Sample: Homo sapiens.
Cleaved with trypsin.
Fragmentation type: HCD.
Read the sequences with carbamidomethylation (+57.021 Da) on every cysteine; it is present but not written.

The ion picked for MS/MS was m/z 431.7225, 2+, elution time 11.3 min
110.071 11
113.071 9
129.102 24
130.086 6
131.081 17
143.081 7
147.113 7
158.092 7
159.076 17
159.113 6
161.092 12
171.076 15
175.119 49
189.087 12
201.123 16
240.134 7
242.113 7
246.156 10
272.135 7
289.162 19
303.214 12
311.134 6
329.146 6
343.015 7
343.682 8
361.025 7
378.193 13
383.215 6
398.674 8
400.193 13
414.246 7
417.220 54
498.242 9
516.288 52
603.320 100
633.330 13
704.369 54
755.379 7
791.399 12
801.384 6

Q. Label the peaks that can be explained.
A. 175.12 is y1 +R; 289.16 is y2 +N; 417.22 is y3 +Q; 516.29 is y4 +V; 603.32 is y5 +S; 704.37 is y6 +T; 791.40 is y7 +S; 159.08 is b2 +AS; 158.09 is y1-NH3; 272.14 is y2-NH3; 400.19 is y3-NH3; 343.68 is y6-H2O++; 242.11 is b3-H2O; 329.15 is b4-H2O; 131.08 is a2; 161.09 is internal ST-CO; 171.08 is internal ST-H2O; 189.09 is internal ST

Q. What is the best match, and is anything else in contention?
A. ASTSVQNR
P(correct): 99%

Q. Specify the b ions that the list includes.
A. b2.

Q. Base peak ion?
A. The peak at m/z 603.320 is the ion y5, which here means the last 5 residues (SVQNR), charge 1+.

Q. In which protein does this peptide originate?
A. Phospholipid-transporting ATPase IA (ATP8A1, Q9Y2Q0), residues 629 to 636.

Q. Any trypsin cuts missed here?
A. Zero.